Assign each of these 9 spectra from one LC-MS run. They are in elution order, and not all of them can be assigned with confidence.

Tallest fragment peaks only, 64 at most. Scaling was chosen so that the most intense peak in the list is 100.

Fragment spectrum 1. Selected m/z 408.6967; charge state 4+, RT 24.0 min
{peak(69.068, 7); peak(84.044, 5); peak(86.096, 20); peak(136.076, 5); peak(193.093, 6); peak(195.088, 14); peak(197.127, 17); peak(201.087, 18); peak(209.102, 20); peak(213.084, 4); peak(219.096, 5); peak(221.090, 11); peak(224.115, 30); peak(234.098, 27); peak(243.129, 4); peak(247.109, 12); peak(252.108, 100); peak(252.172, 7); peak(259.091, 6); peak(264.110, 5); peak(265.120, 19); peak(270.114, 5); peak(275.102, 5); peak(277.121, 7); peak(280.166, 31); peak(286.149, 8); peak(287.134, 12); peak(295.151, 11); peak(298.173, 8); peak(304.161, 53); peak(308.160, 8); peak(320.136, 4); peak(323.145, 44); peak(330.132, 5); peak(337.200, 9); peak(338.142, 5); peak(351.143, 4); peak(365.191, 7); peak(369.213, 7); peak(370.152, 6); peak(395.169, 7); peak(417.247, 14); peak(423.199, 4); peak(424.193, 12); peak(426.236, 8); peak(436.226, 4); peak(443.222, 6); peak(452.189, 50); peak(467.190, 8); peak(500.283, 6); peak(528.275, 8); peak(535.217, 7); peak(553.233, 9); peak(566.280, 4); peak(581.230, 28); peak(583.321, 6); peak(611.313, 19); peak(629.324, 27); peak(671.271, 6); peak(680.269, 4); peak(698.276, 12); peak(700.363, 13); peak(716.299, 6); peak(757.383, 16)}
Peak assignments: y(2) = 304.161 | y(3) = 417.247 | b(4) = 365.191 | b(5) = 436.226 | y(2)-18 = 286.149 | y(2)-17 = 287.134 | y(4)-18 = 500.283 | y(5)-18 = 629.324 | y(6)-18 = 700.363 | y(7)-18 = 757.383 | a(4) = 337.200 | int. GGH = 252.108 | int. GGHA = 323.145 | int. AEE = 330.132 | int. GHAE = 395.169 | int. HAEE = 467.190 | imm(E-18) = 84.044 | imm(L/I) = 86.096 | imm(Y) = 136.076
Candidate: IGGHAEEYGAETLER
Certainty: 0.90
Theoretical neutral mass: 1630.7587 Da
Mass error: -0.6 ppm
Bonds covered: 4 of 14
Observed mass: 1630.758 Da

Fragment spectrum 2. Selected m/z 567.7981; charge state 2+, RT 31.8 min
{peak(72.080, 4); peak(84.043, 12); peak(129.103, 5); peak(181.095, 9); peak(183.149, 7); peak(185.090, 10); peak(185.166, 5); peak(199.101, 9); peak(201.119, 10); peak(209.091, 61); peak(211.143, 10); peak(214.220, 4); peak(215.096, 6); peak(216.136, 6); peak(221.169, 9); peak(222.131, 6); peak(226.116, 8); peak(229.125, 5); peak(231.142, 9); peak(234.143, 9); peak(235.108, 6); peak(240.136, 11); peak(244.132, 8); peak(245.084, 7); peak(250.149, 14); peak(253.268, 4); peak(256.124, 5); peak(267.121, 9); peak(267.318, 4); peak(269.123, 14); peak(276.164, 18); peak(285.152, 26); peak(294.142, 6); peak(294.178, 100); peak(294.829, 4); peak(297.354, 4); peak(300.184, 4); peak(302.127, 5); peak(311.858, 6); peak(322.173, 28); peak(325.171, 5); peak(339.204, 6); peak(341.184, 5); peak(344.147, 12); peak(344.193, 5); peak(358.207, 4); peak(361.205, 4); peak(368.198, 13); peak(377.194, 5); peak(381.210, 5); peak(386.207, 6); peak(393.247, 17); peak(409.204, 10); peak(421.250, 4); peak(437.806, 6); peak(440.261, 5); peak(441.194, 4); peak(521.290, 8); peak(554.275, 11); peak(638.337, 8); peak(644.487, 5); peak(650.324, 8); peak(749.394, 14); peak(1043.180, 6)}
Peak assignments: y(4) = 521.290 | y(5) = 650.324 | y(6) = 749.394 | b(3) = 285.152 | b(4) = 386.207 | b(4)-18 = 368.198 | a(2) = 129.103 | a(4) = 358.207 | imm(V) = 72.080 | imm(E-18) = 84.043
Candidate: VGQTVEAFQR
Certainty: 0.90
Theoretical neutral mass: 1133.5829 Da
Mass error: -1.1 ppm
Bonds covered: 4 of 9
Protein's organism: Anser cygnoides
Observed mass: 1133.582 Da

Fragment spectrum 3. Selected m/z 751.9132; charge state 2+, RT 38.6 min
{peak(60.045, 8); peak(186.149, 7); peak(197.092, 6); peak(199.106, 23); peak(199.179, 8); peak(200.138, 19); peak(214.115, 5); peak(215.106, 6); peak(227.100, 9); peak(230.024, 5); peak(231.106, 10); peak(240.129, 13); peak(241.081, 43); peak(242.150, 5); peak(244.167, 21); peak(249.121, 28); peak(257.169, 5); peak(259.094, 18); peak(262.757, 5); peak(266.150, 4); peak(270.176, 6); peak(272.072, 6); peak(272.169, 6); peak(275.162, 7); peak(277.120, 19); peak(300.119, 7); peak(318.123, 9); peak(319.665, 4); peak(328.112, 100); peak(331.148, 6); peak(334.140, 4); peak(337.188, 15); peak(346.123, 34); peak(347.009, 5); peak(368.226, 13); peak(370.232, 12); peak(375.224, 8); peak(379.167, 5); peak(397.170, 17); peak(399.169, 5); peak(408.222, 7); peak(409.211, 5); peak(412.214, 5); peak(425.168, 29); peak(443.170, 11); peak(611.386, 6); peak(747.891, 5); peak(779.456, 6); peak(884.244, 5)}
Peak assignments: y(2) = 244.167 | y(6) = 611.386 | b(2) = 259.094 | b(3) = 346.123 | b(4) = 443.170 | b(2)-18 = 241.081 | b(3)-18 = 328.112 | b(4)-18 = 425.168 | a(3) = 318.123 | int. AK = 200.138 | int. PAP = 266.150 | int. DSP = 300.119 | int. PAPA = 337.188 | int. PAAK = 368.226 | int. PAPAA = 408.222 | imm(S) = 60.045
Candidate: [+42.0106]-TDSPIPAPAPAAKPK
Certainty: 0.90
Theoretical neutral mass: 1501.8140 Da
Mass error: -1.5 ppm
Bonds covered: 5 of 14
Protein's organism: Anser cygnoides
Observed mass: 1501.812 Da

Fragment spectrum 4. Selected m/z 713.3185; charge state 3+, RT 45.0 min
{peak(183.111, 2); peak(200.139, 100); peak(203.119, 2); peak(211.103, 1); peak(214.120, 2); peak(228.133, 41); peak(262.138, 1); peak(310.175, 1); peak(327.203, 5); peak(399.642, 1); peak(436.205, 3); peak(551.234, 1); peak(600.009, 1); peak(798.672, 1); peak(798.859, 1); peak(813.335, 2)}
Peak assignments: y(2) = 262.138 | y(4) = 436.205 | y(5) = 551.234 | y(7) = 813.335 | b(2) = 228.133 | b(3) = 327.203 | b(3)-17 = 310.175 | a(2) = 200.139 | int. VN = 214.120
Candidate: NIVNNGHSFNVEFDDSSDK
Certainty: 0.90
Theoretical neutral mass: 2136.9348 Da
Mass error: -0.5 ppm
Bonds covered: 6 of 18
Observed mass: 2136.934 Da

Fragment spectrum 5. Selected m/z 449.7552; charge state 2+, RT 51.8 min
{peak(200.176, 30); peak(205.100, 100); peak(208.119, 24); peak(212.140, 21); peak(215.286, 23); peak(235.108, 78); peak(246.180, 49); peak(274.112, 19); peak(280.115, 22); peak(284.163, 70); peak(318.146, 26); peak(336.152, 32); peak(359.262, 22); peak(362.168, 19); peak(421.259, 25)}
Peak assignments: y(2) = 246.180 | y(3) = 359.262 | b(2) = 205.100
Candidate: GFFSTLVK
Certainty: 0.90
Theoretical neutral mass: 897.4960 Da
Mass error: -0.2 ppm
Bonds covered: 3 of 7
Protein's organism: Anser cygnoides
Observed mass: 897.496 Da

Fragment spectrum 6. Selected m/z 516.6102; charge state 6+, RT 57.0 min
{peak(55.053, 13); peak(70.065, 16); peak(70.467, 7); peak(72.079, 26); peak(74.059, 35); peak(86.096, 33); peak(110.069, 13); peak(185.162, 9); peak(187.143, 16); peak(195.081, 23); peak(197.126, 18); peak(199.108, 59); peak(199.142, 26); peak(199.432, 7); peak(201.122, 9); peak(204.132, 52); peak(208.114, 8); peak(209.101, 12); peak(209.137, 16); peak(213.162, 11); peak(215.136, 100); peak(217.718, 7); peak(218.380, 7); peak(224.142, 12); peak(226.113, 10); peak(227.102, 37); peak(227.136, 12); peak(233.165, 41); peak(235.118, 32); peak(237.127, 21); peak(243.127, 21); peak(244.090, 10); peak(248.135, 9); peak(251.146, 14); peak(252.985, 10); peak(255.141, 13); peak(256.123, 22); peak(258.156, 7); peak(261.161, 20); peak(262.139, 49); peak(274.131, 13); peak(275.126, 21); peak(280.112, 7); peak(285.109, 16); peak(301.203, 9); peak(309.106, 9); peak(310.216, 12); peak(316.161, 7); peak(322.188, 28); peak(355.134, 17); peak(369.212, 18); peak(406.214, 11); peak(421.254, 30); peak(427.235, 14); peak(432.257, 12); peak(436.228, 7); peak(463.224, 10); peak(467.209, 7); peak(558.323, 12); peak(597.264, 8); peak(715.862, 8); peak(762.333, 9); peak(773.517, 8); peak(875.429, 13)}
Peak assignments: y(1)^2 = 74.059 | y(2) = 262.139 | b(2) = 261.161 | b(6) = 762.333 | b(7) = 875.429 | b(5)-18 = 597.264 | a(2) = 233.165 | int. AIH = 322.188 | int. PSAL = 369.212 | int. VAIH = 421.254 | imm(P) = 70.065 | imm(V) = 72.079 | imm(L/I) = 86.096 | imm(H) = 110.069
Candidate: FLGHC[+57.0215]FLVVVAIHHPSALTPEVHASLDK
Certainty: 0.60
Observed mass: 3093.618 Da

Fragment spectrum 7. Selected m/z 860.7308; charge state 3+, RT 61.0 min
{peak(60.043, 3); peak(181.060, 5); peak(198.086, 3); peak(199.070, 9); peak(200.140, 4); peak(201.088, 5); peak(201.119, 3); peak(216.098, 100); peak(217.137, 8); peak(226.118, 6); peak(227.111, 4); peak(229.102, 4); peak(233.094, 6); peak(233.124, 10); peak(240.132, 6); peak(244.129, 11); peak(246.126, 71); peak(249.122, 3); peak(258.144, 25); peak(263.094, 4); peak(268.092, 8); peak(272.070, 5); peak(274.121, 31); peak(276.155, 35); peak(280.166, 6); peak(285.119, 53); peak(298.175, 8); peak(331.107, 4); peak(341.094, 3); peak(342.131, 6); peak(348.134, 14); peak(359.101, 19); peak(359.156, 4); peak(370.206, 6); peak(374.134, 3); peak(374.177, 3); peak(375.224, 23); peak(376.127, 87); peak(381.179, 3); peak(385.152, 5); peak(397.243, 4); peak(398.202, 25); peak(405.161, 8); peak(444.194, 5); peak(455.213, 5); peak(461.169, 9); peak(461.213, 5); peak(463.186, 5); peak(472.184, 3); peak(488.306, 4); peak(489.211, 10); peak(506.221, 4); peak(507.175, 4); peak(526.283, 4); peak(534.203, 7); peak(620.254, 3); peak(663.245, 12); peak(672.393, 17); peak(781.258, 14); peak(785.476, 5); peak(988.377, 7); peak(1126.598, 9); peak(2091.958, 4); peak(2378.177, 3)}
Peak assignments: y(2) = 276.155 | y(3) = 375.224 | y(4) = 488.306 | y(6) = 672.393 | y(7) = 785.476 | y(10) = 1126.598 | y(18) = 2091.958 | b(2) = 216.098 | b(3) = 376.127 | b(4) = 489.211 | b(5) = 620.254 | y(2)-18 = 258.144 | b(2)-18 = 198.086 | b(2)-17 = 199.070 | b(3)-17 = 359.101 | b(4)-17 = 472.184 | a(1) = 60.043 | a(3) = 348.134 | int. EA = 201.088 | int. DK = 244.129 | int. C[+57.0215]I-28 = 246.126 | int. C[+57.0215]I = 274.121 | int. LPS-18 = 280.166 | int. LPS = 298.175 | int. PED = 342.131 | int. DDK = 359.156 | int. IME = 374.177 | int. PSLV = 397.243 | int. C[+57.0215]IM = 405.161 | int. PEDL = 455.213 | int. MEAE = 461.169 | int. FDDK = 506.221 | int. EFDD = 507.175 | int. PSLVE = 526.283 | int. C[+57.0215]IME = 534.203
Candidate: SQC[+57.0215]IMEAEFDDKPEDLPSLVEK
Certainty: 0.90
Theoretical neutral mass: 2579.1771 Da
Mass error: -2.5 ppm
Bonds covered: 10 of 21
Protein's organism: Anser cygnoides
Observed mass: 2579.171 Da

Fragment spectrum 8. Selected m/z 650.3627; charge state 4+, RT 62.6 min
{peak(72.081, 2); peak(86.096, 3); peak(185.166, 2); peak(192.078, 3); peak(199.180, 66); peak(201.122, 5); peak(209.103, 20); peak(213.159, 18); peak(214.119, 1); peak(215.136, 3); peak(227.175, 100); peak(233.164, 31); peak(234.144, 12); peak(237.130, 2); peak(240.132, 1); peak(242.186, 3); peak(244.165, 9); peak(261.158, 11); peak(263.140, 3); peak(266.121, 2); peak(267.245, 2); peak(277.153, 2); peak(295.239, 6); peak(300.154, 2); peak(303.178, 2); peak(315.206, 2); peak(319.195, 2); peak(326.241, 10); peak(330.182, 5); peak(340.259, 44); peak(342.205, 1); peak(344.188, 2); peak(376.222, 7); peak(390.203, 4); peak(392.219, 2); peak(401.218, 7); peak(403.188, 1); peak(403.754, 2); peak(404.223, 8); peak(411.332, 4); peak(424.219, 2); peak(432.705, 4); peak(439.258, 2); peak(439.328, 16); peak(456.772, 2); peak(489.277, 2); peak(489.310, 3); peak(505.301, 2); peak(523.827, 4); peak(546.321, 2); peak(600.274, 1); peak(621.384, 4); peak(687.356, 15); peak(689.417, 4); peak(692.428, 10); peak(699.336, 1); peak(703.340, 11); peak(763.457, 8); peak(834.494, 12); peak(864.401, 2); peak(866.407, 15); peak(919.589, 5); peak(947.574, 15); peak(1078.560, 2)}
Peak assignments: y(2) = 234.144 | y(6) = 546.321 | b(2) = 209.103 | b(3) = 266.121 | b(6) = 621.384 | b(7) = 692.428 | b(8) = 763.457 | b(9) = 834.494 | b(10) = 947.574 | b(11)^2 = 523.827 | y(4)-17^2 = 201.122 | imm(V) = 72.081 | imm(L/I) = 86.096
Candidate: AHGKKVAAALVEAVNHIDDIAGALSK
Certainty: 0.90
Theoretical neutral mass: 2597.4289 Da
Mass error: -2.8 ppm
Bonds covered: 10 of 25
Observed mass: 2597.422 Da

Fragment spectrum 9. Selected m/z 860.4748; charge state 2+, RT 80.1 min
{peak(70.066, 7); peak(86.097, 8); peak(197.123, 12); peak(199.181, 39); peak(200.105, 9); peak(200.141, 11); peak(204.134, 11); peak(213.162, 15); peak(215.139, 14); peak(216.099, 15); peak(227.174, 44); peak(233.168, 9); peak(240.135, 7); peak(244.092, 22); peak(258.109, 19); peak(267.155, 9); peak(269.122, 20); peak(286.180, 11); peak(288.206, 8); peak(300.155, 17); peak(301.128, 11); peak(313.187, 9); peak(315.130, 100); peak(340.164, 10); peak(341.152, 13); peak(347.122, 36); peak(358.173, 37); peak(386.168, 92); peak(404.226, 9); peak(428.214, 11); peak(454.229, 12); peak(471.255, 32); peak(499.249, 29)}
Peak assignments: y(2) = 288.206 | b(3) = 200.105 | b(4) = 315.130 | b(5) = 386.168 | b(6) = 499.249 | a(5) = 358.173 | a(6) = 471.255 | int. GAD = 244.092 | int. ADA = 258.109 | int. DAI = 300.155 | imm(P) = 70.066 | imm(L/I) = 86.097
Candidate: AGADAIITYFAPQLLR
Certainty: 0.90
Theoretical neutral mass: 1718.9356 Da
Mass error: -0.3 ppm
Bonds covered: 5 of 15
Protein's organism: Anser cygnoides
Observed mass: 1718.935 Da

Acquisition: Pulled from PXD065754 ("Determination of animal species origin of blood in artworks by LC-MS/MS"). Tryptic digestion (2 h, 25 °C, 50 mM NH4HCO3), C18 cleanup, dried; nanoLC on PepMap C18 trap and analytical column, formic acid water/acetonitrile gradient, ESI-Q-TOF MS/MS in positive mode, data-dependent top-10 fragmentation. Experimental condition: extract: tryptic peptide digest. Digestion: trypsin. Data were collected on timsTOF HT.